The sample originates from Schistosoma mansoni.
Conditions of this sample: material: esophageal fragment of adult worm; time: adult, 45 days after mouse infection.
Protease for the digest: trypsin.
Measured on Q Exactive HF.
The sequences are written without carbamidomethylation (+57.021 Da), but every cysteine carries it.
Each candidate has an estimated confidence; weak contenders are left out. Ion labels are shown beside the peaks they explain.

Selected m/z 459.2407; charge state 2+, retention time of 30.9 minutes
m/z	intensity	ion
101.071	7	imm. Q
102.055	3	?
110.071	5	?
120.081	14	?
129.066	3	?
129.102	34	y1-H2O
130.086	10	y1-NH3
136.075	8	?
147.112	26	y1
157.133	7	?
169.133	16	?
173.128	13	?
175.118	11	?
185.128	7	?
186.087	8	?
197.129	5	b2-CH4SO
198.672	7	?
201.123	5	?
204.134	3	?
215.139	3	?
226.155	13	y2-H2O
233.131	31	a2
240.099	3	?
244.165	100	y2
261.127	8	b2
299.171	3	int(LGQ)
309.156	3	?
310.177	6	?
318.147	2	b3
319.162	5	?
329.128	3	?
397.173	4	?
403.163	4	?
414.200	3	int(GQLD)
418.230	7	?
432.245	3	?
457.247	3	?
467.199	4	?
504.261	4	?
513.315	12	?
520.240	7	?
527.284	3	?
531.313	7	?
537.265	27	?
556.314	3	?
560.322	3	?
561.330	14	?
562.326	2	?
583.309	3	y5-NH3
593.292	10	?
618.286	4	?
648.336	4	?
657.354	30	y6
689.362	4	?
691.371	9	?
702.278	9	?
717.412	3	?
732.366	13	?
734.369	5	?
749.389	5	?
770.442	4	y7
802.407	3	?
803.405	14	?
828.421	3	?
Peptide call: M[+15.9949]LGQLDPK (99%)
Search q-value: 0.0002
Organism: Schistosoma mansoni
Observed mass: 916.467 Da